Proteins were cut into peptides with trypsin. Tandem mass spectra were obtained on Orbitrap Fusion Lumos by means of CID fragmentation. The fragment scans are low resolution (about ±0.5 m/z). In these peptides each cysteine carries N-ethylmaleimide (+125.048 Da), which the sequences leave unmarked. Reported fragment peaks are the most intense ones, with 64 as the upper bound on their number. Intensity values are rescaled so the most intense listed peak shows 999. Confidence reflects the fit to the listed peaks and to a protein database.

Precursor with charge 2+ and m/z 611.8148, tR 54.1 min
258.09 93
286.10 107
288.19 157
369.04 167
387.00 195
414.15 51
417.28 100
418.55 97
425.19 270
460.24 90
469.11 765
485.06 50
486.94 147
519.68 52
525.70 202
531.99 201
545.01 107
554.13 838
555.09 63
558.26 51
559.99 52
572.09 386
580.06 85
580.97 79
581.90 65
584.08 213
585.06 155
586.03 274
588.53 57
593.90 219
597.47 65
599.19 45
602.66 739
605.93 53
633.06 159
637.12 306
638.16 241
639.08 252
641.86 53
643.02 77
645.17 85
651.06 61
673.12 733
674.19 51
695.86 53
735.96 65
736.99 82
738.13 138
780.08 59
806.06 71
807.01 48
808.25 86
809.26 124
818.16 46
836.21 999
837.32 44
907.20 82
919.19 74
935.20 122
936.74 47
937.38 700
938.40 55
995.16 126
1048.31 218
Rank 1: DGLTYTFHLR - 99%
Molecular formula: C56H83N15O16 | Share of listed intensity explained: 65% | Backbone bonds with an ion: 8 of 9 | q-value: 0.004 | Precursor neutral mass: 1221.615 Da | Order taken from the database: D1-G2
Peak assignments:
258.09,a3
286.10,b3
288.19,y2
369.04,b4-H2O
387.00,b4
418.55,y6++
425.19,y3
469.11,y7++
525.70,y8++
531.99,b5-H2O
554.13,y9++ or y4-H2O
572.09,y4
602.66,precursor-H2O++
633.06,b6-H2O
651.06,b6
673.12,y5
674.19,y5 isotope
780.08,b7-H2O
818.16,y6-H2O
836.21,y6
837.32,y6 isotope
919.19,y7-H2O
935.20,b8
937.38,y7
938.40,y7 isotope
1048.31,b9